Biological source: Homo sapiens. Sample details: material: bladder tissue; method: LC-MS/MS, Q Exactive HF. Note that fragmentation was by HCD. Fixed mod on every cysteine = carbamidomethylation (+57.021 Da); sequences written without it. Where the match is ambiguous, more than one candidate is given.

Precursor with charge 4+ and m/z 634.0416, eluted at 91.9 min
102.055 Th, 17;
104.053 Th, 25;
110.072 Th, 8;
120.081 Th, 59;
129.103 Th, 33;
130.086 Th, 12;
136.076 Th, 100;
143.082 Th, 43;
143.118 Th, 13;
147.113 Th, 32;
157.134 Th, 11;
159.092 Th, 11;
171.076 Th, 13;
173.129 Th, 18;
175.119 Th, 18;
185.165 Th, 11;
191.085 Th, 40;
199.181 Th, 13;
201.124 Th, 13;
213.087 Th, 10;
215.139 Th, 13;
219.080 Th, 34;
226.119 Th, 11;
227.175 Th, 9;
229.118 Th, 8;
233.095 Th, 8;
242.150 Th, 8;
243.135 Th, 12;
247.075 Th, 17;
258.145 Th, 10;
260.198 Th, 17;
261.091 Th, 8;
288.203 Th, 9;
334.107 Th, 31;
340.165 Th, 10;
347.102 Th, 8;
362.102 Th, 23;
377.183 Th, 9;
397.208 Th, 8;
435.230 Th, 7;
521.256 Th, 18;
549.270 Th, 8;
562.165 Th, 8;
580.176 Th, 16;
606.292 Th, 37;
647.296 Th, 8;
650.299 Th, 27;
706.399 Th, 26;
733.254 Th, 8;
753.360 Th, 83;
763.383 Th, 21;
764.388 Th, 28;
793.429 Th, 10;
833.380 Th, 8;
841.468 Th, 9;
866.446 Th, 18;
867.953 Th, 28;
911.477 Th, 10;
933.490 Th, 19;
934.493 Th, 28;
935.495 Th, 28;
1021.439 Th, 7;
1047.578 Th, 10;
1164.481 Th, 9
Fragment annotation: y1 = 147.113 | y2 = 260.198 | y4 = 549.270 | y5 = 606.292 | y6 = 753.360 | y6++ = 377.183 | y7 = 866.446 | y14++ = 867.953 | y15++ = 911.477 | b2 = 219.080 | b3 = 334.107 | b5 = 580.176 | b10 = 1164.481 | y1-H2O = 129.103 | y1-NH3 = 130.086 | b5-H2O = 562.165 | a2 = 191.085 | int(EL-CO) = 215.139 | int(PQ) = 226.119 | int(EL) = 243.135 | int(MD) = 247.075 | int(PQN) = 340.165 | int(GCE) = 347.102 | int(DMD) = 362.102 | int(PLRPQN) = 706.399 | int(PQNYLF) = 763.383 | E immonium = 102.055 | M immonium = 104.053 | F immonium = 120.081 | Y immonium = 136.076 | int(PQNYLF) isotope = 764.388
Likeliest peptide: SMDMDMSPLRPQNYLFGCELK isolated at M+1 (prob. 0.90)
Modified residues: only the fixed ones; Formula: C108H170N28O34S4; Monoisotopic mass: 2531.1317 Da; Share of listed intensity explained: 65%; Cleavages seen: 12 of 20; From protein: Nucleophosmin (NPM1, P06748); Location: 4-24; Taxon: Homo sapiens; Order not fixed by the main ion series: S1-M2, M4-D5, P8-R10, P11-Y14, C18-E19